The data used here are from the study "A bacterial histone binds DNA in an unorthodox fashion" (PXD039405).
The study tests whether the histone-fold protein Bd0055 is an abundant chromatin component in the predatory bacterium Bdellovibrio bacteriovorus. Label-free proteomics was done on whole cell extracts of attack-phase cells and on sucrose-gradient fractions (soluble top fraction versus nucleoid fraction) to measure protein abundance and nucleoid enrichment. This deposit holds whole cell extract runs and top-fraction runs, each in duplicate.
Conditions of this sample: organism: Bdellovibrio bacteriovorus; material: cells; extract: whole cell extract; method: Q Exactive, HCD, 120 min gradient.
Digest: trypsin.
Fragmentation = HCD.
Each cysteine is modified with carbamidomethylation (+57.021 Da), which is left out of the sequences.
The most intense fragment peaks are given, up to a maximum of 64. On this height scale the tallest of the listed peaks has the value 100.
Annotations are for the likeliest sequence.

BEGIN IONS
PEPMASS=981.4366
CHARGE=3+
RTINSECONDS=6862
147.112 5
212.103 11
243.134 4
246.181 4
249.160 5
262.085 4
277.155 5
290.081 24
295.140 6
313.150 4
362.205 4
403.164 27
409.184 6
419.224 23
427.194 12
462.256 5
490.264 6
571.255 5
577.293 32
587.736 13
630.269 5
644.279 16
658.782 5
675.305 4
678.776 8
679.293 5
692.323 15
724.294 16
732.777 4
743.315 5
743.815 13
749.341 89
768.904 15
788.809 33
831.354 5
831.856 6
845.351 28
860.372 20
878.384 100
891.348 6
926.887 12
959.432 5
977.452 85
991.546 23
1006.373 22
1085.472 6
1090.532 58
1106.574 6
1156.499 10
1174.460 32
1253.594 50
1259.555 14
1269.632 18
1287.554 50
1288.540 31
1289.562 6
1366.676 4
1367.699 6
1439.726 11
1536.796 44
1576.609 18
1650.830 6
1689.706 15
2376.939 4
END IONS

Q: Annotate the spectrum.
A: 147.112 -> y(1), 362.205 -> y(4), 419.224 -> y(5), 490.264 -> y(6), 577.293 -> y(7), 692.323 -> y(8), 749.341 -> y(9), 878.384 -> y(10), 977.452 -> y(11), 1090.532 -> y(12), 1253.594 -> y(13), 1366.676 -> y(14), 891.348 -> b(7), 1006.373 -> b(8), 1174.460 -> b(10), 587.736 -> b(10)^2, 1287.554 -> b(11), 644.279 -> b(11)^2, 724.294 -> b(12)^2, 1576.609 -> b(13), 788.809 -> b(13)^2, 1689.706 -> b(14), 845.351 -> b(14)^2, 926.887 -> b(15)^2, 675.305 -> y(8)-17, 860.372 -> y(10)-18, 959.432 -> y(11)-18, 1259.555 -> a(11), 243.134 -> EL internal, 249.160 -> LY-28 internal, 262.085 -> CE-28 internal, 277.155 -> LY internal, 290.081 -> CE internal, 403.164 -> LCE internal, 571.255 -> PALCE internal

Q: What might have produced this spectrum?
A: MADCQERDPALCELYLVEGDSAGGSAK 0.99

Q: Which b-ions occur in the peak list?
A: b7, b8, b10, b11, b12, b13, b14 and b15.

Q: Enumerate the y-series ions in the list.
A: y1, y4, y5, y6, y7, y8, y9, y10, y11, y12, y13 and y14.